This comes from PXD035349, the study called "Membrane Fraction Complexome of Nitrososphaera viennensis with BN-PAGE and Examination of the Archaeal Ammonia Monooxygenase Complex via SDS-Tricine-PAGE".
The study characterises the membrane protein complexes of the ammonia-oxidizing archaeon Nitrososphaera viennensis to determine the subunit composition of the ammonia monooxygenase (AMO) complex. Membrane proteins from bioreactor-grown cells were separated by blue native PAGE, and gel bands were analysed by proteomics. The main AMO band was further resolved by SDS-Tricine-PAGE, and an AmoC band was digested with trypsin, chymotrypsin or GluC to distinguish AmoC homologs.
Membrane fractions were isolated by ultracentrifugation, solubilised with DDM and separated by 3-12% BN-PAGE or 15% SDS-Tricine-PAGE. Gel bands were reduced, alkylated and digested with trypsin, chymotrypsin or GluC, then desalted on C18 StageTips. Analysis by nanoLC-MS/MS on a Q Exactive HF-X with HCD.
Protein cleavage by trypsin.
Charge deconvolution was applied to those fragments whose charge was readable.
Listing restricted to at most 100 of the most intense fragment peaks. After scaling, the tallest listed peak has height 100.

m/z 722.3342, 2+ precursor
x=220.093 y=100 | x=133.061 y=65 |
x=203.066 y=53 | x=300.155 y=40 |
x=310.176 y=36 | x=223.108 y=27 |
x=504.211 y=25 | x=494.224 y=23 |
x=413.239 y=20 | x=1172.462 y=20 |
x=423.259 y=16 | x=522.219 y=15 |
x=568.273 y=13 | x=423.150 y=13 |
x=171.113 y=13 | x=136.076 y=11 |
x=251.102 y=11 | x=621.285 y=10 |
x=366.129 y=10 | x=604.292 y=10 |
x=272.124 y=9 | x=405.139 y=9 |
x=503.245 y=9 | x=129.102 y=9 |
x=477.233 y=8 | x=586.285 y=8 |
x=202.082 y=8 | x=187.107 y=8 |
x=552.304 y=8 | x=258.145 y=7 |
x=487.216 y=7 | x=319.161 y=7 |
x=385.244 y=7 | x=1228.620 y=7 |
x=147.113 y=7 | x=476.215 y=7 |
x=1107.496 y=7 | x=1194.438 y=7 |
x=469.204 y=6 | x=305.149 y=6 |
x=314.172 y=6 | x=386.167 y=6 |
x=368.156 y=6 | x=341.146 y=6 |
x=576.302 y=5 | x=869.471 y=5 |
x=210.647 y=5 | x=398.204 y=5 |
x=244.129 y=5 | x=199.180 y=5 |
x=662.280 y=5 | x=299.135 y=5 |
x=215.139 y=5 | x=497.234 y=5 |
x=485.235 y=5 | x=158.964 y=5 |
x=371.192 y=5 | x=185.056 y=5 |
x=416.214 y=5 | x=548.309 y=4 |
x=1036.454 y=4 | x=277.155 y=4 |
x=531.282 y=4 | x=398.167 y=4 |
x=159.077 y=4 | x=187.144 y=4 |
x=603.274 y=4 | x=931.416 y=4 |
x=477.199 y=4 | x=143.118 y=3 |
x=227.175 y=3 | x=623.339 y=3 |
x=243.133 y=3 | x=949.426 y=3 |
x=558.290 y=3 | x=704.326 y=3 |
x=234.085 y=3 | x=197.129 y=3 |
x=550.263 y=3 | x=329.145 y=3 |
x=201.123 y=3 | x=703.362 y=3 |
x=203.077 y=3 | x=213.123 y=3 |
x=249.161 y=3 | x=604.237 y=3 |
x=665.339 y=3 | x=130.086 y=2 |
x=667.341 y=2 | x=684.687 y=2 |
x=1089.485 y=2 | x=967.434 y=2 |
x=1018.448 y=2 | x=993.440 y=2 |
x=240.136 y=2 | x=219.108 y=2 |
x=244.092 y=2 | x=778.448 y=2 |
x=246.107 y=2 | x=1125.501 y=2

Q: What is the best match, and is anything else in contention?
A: SYDGVVTSSASAVSN (high, 99%)

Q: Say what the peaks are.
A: [(133.061, "y1"), (136.076, "imm Y"), (143.118, "int AV-CO"), (159.077, "int SA"), (171.113, "int AV"), (187.107, "int VS"), (201.123, "int VT"), (202.082, "y2-H2O"), (203.066, "y2-NH3"), (220.093, "y2"), (223.108, "a2"), (240.136, "int SAV-H2O"), (246.107, "int SSA"), (251.102, "b2"), (258.145, "int SAV"), (272.124, "int DGV"), (319.161, "y3"), (366.129, "b3"), (371.192, "int DGVV"), (405.139, "b4-H2O"), (423.150, "b4"), (477.233, "y5"), (494.224, "a5"), (504.211, "b5-H2O"), (522.219, "b5"), (603.274, "b6-H2O"), (621.285, "b6"), (704.326, "b7-H2O"), (949.426, "b10-H2O"), (967.434, "b10"), (1036.454, "b11-H2O"), (1107.496, "b12-H2O"), (1125.501, "b12")]

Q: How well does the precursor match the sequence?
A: The calculated m/z equals 722.3335; accordingly, the error equals +0.9 ppm.

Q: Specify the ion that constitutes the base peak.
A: The identity of the m/z 220.093 peak is y2: the last 2 residues (SN), charge 1+.